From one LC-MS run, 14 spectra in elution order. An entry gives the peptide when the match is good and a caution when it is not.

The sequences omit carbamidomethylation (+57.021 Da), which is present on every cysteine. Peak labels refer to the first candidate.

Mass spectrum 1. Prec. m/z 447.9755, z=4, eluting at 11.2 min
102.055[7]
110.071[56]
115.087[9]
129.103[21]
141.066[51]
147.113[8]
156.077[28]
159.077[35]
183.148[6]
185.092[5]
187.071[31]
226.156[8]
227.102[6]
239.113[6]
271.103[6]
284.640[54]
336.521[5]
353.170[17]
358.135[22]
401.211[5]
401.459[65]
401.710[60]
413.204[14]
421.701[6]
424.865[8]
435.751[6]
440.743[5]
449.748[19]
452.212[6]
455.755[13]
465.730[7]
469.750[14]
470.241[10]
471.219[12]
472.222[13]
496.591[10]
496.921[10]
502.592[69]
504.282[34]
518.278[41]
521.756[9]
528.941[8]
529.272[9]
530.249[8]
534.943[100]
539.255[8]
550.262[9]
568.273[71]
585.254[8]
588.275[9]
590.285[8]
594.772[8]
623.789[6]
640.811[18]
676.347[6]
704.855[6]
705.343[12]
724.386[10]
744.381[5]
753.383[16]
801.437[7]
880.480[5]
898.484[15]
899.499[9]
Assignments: y14^3+ (534.943) | y5 (568.273) | y13^3+ (502.592) | y14^4+ (401.459) | y14^4+ iso1 (401.710) | Imm-H (110.071) | y5^2+ (284.640) | a2 (159.077) | b2 (187.071) | y1 (156.077) | y3 (358.135) | y11^2+ (640.811) | y6^2+ (353.170) | y13^2+ (753.383) | int(PISD) (413.204) | y8^2+ (472.222) | y4 (471.219) | y12^3+ (470.241) | y9^2+ (521.756) | y5-H2O (550.262) | y10^2+ (590.285) | int(PK) (226.156) | y12^2+ (704.855) | y7^2+ (421.701) | int(TH) (239.113) | y2 (271.103) | y13-H2O^2+ (744.381)
Call: ADPPKTHVTHHPISDH
Certainty: 99%
Other contenders: -
PTMs: none; Precursor mass error: +1.4 ppm; Precursor neutral mass: 1787.873 Da; Peptide ends: one end was not made by the enzyme

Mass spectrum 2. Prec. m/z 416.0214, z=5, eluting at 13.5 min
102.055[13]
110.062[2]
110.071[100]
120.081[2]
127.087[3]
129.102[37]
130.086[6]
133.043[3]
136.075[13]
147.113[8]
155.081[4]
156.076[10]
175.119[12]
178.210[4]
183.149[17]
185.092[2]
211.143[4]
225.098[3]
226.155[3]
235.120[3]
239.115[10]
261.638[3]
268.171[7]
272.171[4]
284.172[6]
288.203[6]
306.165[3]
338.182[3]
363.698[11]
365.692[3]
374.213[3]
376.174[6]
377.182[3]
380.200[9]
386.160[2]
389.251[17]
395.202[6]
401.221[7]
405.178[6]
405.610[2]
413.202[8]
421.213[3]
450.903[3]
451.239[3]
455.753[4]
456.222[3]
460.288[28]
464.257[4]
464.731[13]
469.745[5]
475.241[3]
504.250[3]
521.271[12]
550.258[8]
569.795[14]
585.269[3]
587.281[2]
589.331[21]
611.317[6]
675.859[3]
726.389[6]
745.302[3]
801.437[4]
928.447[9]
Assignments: Imm-H (110.071) | y4 (460.288) | y5 (589.331) | int(PI-CO) (183.149) | y3 (389.251) | y10^2+ (569.795) | Imm-E (102.055) | y8^2+ (464.731) | y1 (175.119) | y9^2+ (521.271) | y6^2+ (363.698) | int(TH) (239.115) | y10^3+ (380.200) | y8 (928.447) | int(PISD) (413.202) | int(PISDH) (550.258) | b7^2+ (401.221) | y2 (288.203) | y6 (726.389) | int(THH) (376.174) | int(PI) (211.143) | b7 (801.437) | b4 (464.257) | int(THV) (338.182) | b2 (226.155) | int(HP) (235.120) | b12^3+ iso1 (451.239) | y7^2+ (421.213) | b12^3+ (450.903) | int(HVTH) (475.241)
Call: PKTHVTHHPISDHEATLR
Certainty: 50%
Other contenders: PKTHVTHHPLSDHEATLR [50%]
Precursor neutral mass: 2075.071 Da

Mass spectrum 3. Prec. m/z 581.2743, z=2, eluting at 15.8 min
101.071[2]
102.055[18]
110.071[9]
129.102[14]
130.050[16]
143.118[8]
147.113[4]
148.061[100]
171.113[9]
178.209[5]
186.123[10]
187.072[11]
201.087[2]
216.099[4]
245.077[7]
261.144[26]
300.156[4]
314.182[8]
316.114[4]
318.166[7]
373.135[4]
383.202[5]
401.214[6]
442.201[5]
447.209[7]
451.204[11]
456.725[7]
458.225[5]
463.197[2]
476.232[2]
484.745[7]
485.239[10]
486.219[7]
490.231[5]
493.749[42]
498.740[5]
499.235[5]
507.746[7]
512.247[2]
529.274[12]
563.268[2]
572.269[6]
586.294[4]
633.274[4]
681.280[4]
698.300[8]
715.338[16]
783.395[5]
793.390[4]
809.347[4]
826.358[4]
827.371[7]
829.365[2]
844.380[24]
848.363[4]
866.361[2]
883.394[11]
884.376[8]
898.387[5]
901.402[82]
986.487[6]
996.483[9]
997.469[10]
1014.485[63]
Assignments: y1 (148.061) | b10 (901.402) | b11 (1014.485) | y2 (261.144) | b9 (844.380) | Imm-E (102.055) | b8 (715.338) | y1-H2O (130.050) | b6 (529.274) | int(GE) (187.072) | b10^2+ (451.204) | b10-H2O (883.394) | b2 (186.123) | b11-H2O (996.483) | int(GL) (171.113) | b4 (314.182) | b10-NH3 (884.376) | int(GL-CO) (143.118) | b11^2+ (507.746) | y3 (318.166) | y4 (447.209) | b5 (401.214) | a11 (986.487) | precursor-H2O^2+ (572.269) | b11-NH3^2+ (499.235) | b5-H2O (383.202) | b11-H2O^2+ (498.740) | b10-H2O^2+ (442.201) | y6 (633.274) | int(SQ) (216.099) | y8 (848.363) | int(GEE) (316.114) | b7 (586.294) | int(GEEG) (373.135) | y3-H2O (300.156) | Imm-Q (101.071) | b6-NH3 (512.247)
Call: GKGASQGEEGLE
Certainty: 99%
Other contenders: -
PTMs: none; Precursor mass error: +2.7 ppm; Precursor neutral mass: 1160.534 Da; Peptide ends: one end was not made by the enzyme

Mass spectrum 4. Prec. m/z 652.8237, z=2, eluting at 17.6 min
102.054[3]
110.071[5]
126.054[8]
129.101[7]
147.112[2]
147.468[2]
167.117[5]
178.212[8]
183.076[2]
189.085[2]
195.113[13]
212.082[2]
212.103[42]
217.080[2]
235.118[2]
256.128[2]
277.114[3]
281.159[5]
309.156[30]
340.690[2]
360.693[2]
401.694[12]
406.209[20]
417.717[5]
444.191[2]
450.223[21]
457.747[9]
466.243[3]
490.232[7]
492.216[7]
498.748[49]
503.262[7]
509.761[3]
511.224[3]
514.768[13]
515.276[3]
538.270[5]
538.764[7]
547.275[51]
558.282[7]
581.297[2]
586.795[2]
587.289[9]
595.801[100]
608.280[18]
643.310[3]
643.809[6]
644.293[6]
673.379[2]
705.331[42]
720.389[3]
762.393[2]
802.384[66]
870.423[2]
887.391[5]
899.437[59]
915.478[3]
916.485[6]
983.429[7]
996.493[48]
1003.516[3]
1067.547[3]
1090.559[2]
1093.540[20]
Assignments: y12^2+ (595.801) | y8 (802.384) | y9 (899.437) | y11^2+ (547.275) | y10^2+ (498.748) | y10 (996.493) | b3 (212.103) | y7 (705.331) | b4 (309.156) | y9^2+ (450.223) | y11 (1093.540) | b5 (406.209) | y6 (608.280) | int(PP) (195.113) | b11^2+ (514.768) | y8^2+ (401.694) | y12-NH3^2+ (587.289) | y10-NH3^2+ (490.232) | y11-NH3^2+ (538.764) | b6 (503.262) | y11-H2O^2+ (538.270) | Imm-H (110.071) | a4 (281.159) | int(PP-CO) (167.117) | y5 (511.224) | b11^2+ iso1 (515.276) | y3 (277.114) | y12-H2O^2+ (586.795) | int(PH) (235.118)
Call: GGPPPPPPPPHNSG
Certainty: 99%
Other contenders: -
PTMs: none; Precursor mass error: +1.5 ppm; Precursor neutral mass: 1303.633 Da; Peptide ends: one end was not made by the enzyme

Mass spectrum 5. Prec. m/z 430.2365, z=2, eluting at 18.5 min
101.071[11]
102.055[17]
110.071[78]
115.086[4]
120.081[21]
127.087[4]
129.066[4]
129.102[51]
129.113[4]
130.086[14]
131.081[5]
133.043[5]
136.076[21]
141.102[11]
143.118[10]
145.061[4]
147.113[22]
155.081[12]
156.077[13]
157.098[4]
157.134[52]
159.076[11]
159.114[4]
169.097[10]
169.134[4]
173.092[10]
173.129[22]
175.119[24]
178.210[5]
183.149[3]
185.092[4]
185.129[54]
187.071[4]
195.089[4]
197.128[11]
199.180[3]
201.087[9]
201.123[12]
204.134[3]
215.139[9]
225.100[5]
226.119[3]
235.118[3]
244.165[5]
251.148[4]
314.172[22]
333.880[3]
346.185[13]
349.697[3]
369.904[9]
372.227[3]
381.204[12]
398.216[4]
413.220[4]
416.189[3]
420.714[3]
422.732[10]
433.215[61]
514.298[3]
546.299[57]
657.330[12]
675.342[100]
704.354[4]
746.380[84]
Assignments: y6 (675.342) | y7 (746.380) | y4 (433.215) | y5 (546.299) | b2 (185.129) | a2 (157.134) | y1 (175.119) | int(LS-CO) (173.129) | b3 (314.172) | Imm-E (102.055) | y3 (346.185) | int(LS) (201.123) | y6-H2O (657.330) | int(AE-CO) (173.092) | int(AE) (201.087) | Imm-R (129.113) | int(SG) (145.061) | y4-NH3 (416.189)
Call: IAELSGNR
Certainty: 99%
Other contenders: -
PTMs: none; Precursor mass error: +2.9 ppm; Precursor neutral mass: 858.458 Da

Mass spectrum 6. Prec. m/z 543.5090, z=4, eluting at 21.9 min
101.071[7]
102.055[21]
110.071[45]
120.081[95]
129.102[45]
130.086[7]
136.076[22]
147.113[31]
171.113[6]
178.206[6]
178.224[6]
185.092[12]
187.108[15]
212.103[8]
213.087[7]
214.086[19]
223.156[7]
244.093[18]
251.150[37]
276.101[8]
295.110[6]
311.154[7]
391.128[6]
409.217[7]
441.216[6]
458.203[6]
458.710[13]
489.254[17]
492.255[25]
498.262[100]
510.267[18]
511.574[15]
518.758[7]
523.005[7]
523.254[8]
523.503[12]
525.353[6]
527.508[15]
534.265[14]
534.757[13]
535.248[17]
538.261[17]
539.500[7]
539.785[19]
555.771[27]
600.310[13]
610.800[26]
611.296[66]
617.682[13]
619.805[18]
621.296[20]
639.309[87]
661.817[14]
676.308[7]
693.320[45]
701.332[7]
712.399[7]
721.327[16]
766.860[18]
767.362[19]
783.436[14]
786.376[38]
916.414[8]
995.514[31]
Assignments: y8^2+ (498.262) | Imm-F (120.081) | b6 (639.309) | y10-NH3^2+ (611.296) | y11^2+ (693.320) | y1-H2O (129.102) | Imm-H (110.071) | b7 (786.376) | b2 (251.150) | y8 (995.514) | y1 (147.113) | y9^2+ (555.771) | y10-H2O^2+ (610.800) | b5-H2O (492.255) | Imm-E (102.055) | b6-H2O (621.296) | y12^2+ iso1 (767.362) | int(QD) (244.093) | y12^2+ (766.860) | b5 (510.267) | y10^2+ (619.805) | y8-H2O^2+ (489.254) | precursor-CH4SO^4+ (527.508) | y12^3+ (511.574) | y6 (783.436) | int(DP-CO) (185.092) | int(M[+15.9949]Q) (276.101) | int(DP) (213.087) | a2 (223.156) | b6-H2O^2+ (311.154) | b4 (409.217) | y1-NH3 (130.086) | Imm-Q (101.071) | b8-H2O^2+ (458.203) | y4 (525.353) | int(FM[+15.9949]) (295.110) | int(M[+15.9949]QD) (391.128) | y7-NH3^2+ (441.216)
Call: HLTGTEFM[+15.9949]QDPDEEHLKK
Certainty: 99%
Other contenders: -
PTMs: oxidation on M8; Precursor mass error: +3.1 ppm; Precursor neutral mass: 2170.007 Da; Peptide ends: one end was not made by the enzyme

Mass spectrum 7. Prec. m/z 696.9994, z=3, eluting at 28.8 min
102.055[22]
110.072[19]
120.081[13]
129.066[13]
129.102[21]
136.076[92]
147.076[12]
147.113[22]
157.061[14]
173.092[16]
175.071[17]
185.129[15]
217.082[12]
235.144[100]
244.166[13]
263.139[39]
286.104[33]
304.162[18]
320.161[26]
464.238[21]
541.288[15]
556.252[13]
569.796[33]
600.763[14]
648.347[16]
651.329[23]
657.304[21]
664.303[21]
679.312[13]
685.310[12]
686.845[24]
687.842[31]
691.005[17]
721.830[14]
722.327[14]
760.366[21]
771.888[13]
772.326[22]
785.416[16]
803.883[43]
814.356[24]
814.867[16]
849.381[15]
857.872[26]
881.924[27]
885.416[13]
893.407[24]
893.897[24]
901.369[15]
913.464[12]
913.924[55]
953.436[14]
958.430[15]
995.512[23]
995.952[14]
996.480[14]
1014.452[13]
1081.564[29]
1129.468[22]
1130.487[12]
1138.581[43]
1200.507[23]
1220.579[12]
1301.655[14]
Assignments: a2 (235.144) | Imm-Y (136.076) | y17^2+ (913.924) | y15^2+ (803.883) | y11 (1138.581) | b2 (263.139) | y11^2+ (569.796) | y10 (1081.564) | y17-CH4SO^2+ (881.924) | b3 (320.161) | y13^2+ (686.845) | y12^2+ (651.329) | Imm-E (102.055) | y1 (147.113) | y4 (464.238) | y14^2+ (760.366) | y1-H2O (129.102) | Imm-H (110.072) | y7 (785.416) | int(AI) (185.129) | y10^2+ (541.288) | y12 (1301.655) | y16^2+ (885.416) | y15-CH4SO^2+ (771.888)
Call: VYGYSM[+15.9949]AYGPAQHAISTEK
Certainty: 90%
Other contenders: -
PTMs: oxidation on M6; Precursor mass error: +6.8 ppm; Precursor neutral mass: 2087.976 Da; Peptide ends: one end was not made by the enzyme

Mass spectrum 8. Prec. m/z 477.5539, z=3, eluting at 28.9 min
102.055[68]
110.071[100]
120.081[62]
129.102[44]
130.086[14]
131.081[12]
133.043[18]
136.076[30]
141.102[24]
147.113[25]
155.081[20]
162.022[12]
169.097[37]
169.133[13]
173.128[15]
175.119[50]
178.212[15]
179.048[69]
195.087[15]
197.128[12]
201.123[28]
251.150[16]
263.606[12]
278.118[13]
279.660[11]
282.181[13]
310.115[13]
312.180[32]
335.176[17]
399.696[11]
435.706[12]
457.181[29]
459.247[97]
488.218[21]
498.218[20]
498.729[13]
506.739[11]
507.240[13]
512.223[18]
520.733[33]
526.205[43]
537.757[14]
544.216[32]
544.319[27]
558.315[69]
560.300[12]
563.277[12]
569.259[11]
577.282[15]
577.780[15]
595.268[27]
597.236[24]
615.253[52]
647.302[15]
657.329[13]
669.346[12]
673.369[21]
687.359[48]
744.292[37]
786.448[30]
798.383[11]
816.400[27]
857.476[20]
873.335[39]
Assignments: Imm-H (110.071) | y3 (459.247) | y4 (558.315) | Imm-E (102.055) | Imm-F (120.081) | b6 (615.253) | y1 (175.119) | y5 (687.359) | b5-H2O (526.205) | b8 (873.335) | b7 (744.292) | y2 (312.180) | b5 (544.216) | b4 (457.181) | y6 (816.400) | b6-H2O (597.236) | y5-H2O^2+ (335.176) | b2 (195.087) | y11^2+ (647.302) | b3 (310.115) | y5-H2O (669.346) | b5-H2O^2+ (263.606) | y7-NH3^2+ (435.706) | y6-H2O^2+ (399.696) | y4^2+ (279.660) | y6-H2O (798.383)
Call: HGDFSAEEVFHR
Certainty: 99%
Other contenders: -
PTMs: none; Precursor mass error: +1.7 ppm; Precursor neutral mass: 1429.640 Da; Peptide ends: one end was not made by the enzyme

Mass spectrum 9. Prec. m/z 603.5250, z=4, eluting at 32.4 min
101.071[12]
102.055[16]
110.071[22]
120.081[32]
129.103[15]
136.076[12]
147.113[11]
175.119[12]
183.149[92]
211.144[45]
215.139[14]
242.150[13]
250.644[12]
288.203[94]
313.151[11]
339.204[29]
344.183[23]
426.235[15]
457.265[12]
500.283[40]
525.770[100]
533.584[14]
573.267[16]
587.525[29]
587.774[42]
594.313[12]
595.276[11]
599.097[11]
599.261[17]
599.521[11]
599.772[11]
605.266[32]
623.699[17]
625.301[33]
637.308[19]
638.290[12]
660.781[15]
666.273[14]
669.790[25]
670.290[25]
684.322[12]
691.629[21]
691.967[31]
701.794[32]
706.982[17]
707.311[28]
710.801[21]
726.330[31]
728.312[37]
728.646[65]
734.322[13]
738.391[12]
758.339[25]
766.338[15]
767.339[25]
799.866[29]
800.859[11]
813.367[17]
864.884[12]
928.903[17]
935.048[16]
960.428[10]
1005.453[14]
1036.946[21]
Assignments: y2 (288.203) | a2 (183.149) | b2 (211.144) | precursor-CH4SO^4+ iso1 (587.774) | y4 (500.283) | Imm-F (120.081) | y9^2+ (605.266) | y16^3+ iso1 (691.967) | y11^2+ (726.330) | b3 (339.204) | precursor-CH4SO^4+ (587.525) | y12^2+ (799.866) | y10^2+ iso1 (670.290) | y10^2+ (669.790) | Imm-H (110.071) | y16^2+ (1036.946) | y16^3+ (691.629) | y14^2+ (928.903) | b7 (813.367) | precursor-NH3^4+ (599.261) | Imm-E (102.055) | y9-CH4SO^2+ (573.267) | y10-H2O^2+ (660.781) | b4 (426.235) | y12^3+ (533.584) | int(LQ) (242.150) | y17^3+ (734.322) | y4^2+ (250.644) | Imm-Q (101.071) | y1 (175.119) | b6 (684.322) | precursor-NH3^4+ iso1 (599.521) | precursor-NH3^4+ iso2 (599.772) | b8 (960.428)
Call: PLQSEEEFIEHCQM[+15.9949]HPDLR
Certainty: 50%
Other contenders: PLQSEEEFLEHCQM[+15.9949]HPDLR [50%]
Precursor neutral mass: 2410.071 Da

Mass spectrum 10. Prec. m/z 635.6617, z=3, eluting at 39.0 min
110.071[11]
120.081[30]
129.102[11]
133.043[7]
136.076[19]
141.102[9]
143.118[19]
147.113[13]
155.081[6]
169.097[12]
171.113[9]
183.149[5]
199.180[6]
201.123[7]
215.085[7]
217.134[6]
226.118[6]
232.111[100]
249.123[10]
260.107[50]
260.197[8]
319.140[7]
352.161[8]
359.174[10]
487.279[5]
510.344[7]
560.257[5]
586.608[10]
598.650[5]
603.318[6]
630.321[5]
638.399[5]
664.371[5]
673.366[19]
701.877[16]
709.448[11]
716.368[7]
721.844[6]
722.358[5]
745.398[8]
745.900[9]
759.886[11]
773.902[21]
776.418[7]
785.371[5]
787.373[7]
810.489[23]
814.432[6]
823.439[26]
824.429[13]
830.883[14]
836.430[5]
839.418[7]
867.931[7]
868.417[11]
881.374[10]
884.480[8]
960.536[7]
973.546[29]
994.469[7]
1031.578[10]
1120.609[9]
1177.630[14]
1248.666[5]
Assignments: a2 (232.111) | b2 (260.107) | Imm-F (120.081) | y8 (973.546) | y16^2+ (823.439) | y7 (810.489) | y15^2+ (773.902) | y12^2+ (673.366) | Imm-Y (136.076) | y13^2+ (701.877) | y10 (1177.630) | y1 (147.113) | int(PA) (169.097) | Imm-H (110.071) | y1-H2O (129.102) | y6 (709.448) | b3 (359.174) | int(PA-CO) (141.102) | y9 (1120.609) | y14^2+ iso1 (745.900) | y14^2+ (745.398) | y2 (260.197) | a1 (133.043) | y4 (510.344) | y16-H2O^2+ (814.432) | int(GPA) (226.118) | int(GP) (155.081) | y12-H2O^2+ (664.371) | b6 (560.257) | y8^2+ (487.279) | y5 (638.399) | b9 (785.371) | y11 (1248.666)
Call: CVVGSGPAGFYTAQHLLK
Certainty: 99%
Other contenders: -
PTMs: only the fixed ones; Precursor mass error: +1.0 ppm; Precursor neutral mass: 1903.963 Da; Peptide ends: one end was not made by the enzyme

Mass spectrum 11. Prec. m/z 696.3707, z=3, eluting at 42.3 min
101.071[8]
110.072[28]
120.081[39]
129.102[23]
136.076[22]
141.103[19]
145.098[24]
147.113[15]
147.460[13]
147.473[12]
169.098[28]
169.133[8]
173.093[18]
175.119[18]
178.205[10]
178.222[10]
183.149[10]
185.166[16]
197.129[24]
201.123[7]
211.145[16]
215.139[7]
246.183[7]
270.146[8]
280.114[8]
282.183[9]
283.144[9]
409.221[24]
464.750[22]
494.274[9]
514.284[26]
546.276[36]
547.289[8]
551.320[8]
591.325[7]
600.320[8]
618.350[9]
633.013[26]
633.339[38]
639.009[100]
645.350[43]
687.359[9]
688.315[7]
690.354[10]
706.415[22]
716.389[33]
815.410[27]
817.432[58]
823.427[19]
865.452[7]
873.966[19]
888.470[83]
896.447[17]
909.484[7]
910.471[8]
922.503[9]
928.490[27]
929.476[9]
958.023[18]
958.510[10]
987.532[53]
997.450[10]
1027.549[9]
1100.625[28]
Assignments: y8 (888.470) | y7 (817.432) | y9 (987.532) | y5 (645.350) | y4 (546.276) | y6 (716.389) | y10 (1100.625) | b2 (169.098) | Imm-H (110.072) | y3 (409.221) | int(TI-H2O) (197.129) | int(AT-CO) (145.098) | y13^2+ (706.415) | Imm-Y (136.076) | a2 (141.103) | y16^2+ (873.966) | int(AT) (173.093) | y1 (175.119) | y9^2+ (494.274) | y4 iso1 (547.289) | int(PAT) (270.146) | int(TI) (215.139) | y16-NH3^2+ (865.452)
Call: APATM[+15.9949]STPTILVATAVHAYR
Certainty: 98%
Other contenders: -
PTMs: oxidation on M5; Precursor mass error: +1.0 ppm; Precursor neutral mass: 2086.090 Da; Peptide ends: one end was not made by the enzyme

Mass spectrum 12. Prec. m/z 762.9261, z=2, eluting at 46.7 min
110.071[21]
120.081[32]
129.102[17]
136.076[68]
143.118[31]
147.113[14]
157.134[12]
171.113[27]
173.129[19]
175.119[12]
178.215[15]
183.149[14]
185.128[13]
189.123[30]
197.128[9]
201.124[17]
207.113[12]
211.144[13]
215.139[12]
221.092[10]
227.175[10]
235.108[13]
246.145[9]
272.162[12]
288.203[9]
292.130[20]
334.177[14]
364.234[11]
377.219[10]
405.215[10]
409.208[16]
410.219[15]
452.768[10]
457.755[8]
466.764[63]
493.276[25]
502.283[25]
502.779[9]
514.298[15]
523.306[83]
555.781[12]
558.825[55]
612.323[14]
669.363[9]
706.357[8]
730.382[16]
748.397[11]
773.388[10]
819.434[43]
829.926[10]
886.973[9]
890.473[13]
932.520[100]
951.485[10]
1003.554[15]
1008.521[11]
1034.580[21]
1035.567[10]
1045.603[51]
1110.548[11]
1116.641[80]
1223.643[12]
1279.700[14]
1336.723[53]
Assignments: b9 (932.520) | b10^2+ (523.306) | b11 (1116.641) | Imm-Y (136.076) | b9^2+ (466.764) | b11^2+ (558.825) | b13 (1336.723) | b10 (1045.603) | b8 (819.434) | y2 (189.123) | y2-H2O (171.113) | b4 (493.276) | Imm-H (110.071) | int(AYG) (292.130) | b7-H2O (730.382) | y4 (409.208) | b8^2+ (410.219) | b10-H2O^2+ (514.298) | b12 (1279.700) | int(YGI) (334.177) | int(AY) (235.108) | int(AL) (185.128) | int(AL-CO) (157.134) | int(AY-CO) (207.113) | b7 (748.397) | b3 (364.234) | int(LAYG) (405.215) | b2 (227.175) | int(YG) (221.092) | y3 (246.145) | b9-H2O^2+ (457.755)
Call: LIHEPSAALLAYGIG
Certainty: 99%
Other contenders: -
PTMs: none; Precursor mass error: +1.9 ppm; Precursor neutral mass: 1523.838 Da; Peptide ends: one end was not made by the enzyme

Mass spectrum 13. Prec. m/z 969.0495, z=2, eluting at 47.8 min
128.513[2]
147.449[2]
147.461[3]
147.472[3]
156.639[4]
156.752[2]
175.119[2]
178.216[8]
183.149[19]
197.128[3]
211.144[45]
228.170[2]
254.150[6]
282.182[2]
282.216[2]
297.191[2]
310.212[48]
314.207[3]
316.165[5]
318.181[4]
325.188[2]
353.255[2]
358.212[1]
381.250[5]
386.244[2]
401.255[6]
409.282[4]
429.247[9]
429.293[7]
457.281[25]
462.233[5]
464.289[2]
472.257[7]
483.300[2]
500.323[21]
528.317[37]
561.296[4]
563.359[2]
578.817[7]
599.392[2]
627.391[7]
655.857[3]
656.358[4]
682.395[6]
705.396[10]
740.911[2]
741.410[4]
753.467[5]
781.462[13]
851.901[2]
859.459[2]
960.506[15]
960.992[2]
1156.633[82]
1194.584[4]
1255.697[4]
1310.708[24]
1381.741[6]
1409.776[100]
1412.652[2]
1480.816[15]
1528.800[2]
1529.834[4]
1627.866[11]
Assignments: y14 (1409.776) | y11 (1156.633) | b3 (310.212) | b2 (211.144) | b5 (528.317) | b4 (457.281) | a5 (500.323) | a2 (183.149) | y9 (960.506) | y15 (1480.816) | b8 (781.462) | y16 (1627.866) | y14^2+ (705.396) | a4 (429.293) | y11^2+ (578.817) | b7 (682.395) | int(PGV) (254.150) | y4 (462.233) | a8 (753.467) | int(FAP) (316.165) | int(VFA) (318.181) | y12 (1255.697) | y5 (561.296) | y15^2+ iso1 (741.410) | int(VP) (197.128) | y15^2+ (740.911) | y8 (859.459) | y1 (175.119) | int(APGV) (325.188) | a3 (282.216)
Call: PLVFAPGVPVTAQVVGTER
Certainty: 99%
Other contenders: -
PTMs: none; Precursor mass error: +3.2 ppm; Precursor neutral mass: 1936.084 Da; Peptide ends: one end was not made by the enzyme

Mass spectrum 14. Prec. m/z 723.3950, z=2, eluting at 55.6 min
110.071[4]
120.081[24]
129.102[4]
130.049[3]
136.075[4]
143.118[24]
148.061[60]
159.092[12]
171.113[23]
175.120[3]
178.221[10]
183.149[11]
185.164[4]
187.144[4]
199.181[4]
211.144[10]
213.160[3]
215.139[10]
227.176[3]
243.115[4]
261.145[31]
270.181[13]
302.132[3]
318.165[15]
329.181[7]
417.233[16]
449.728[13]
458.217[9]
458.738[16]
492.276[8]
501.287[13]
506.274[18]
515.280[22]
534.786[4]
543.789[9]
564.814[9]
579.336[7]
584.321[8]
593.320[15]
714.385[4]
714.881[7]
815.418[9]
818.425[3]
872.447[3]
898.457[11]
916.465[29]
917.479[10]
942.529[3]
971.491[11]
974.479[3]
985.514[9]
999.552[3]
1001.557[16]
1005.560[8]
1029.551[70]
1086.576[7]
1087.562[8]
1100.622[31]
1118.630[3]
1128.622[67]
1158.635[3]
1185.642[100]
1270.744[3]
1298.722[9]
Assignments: b10 (1185.642) | b8 (1029.551) | b9 (1128.622) | y1 (148.061) | y2 (261.145) | a9 (1100.622) | b7 (916.465) | Imm-F (120.081) | int(GL-CO) (143.118) | int(GL) (171.113) | b8^2+ (515.280) | b8-H2O^2+ (506.274) | y4 (417.233) | a8 (1001.557) | b7^2+ (458.738) | y3 (318.165) | b10^2+ (593.320) | int(LVG) (270.181) | b7-H2O^2+ (449.728) | Imm-W (159.092) | int(PL-CO) (183.149) | b7-H2O (898.457) | int(PL) (211.144) | int(TL) (215.139) | b7 iso1 (917.479) | b6 (815.418) | b9^2+ (564.814) | b3 (458.217) | b11 (1298.722) | b10-H2O^2+ (584.321) | precursor-NH3^2+ (714.881) | int(LV-CO) (185.164) | precursor-H2O^2+ (714.385) | int(TL-CO) (187.144) | int(LV) (213.160) | a11 (1270.744) | y1-H2O (130.049)
Call: WDRPLFTLVGLE
Certainty: 99%
Other contenders: -
PTMs: none; Precursor mass error: +2.8 ppm; Precursor neutral mass: 1444.775 Da; Peptide ends: one end was not made by the enzyme

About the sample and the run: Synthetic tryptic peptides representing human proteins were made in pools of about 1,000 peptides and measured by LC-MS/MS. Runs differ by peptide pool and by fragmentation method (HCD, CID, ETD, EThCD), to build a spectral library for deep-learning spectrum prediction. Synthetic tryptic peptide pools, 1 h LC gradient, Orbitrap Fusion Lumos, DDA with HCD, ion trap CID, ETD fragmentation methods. Which fragmentation method? HCD. Sample: chemically synthesised peptides.